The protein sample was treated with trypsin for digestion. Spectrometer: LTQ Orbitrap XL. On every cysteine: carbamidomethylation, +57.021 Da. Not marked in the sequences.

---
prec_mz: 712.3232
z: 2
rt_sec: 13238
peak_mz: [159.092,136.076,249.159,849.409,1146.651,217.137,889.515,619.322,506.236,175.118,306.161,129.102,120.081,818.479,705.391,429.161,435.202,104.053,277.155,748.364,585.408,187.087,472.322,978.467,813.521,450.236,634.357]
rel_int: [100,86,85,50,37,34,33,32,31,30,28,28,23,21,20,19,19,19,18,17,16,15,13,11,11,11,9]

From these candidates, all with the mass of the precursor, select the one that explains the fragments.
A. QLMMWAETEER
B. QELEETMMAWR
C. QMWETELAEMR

Option C.

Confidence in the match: 99%
What each peak is:
175.118 y1
306.161 y2
435.202 y3
506.236 y4
619.322 y5
748.364 y6
849.409 y7
978.467 y8
429.161 b3-NH3
104.053 imm(M)
159.092 imm(W)
Probable second peptide in the scan: LYGSLALAALAMTK (2+, m/z 711.90): b2 277.155, y4 450.236, y6 634.357, y7 705.391, y8 818.479, y9 889.515, y12 1146.651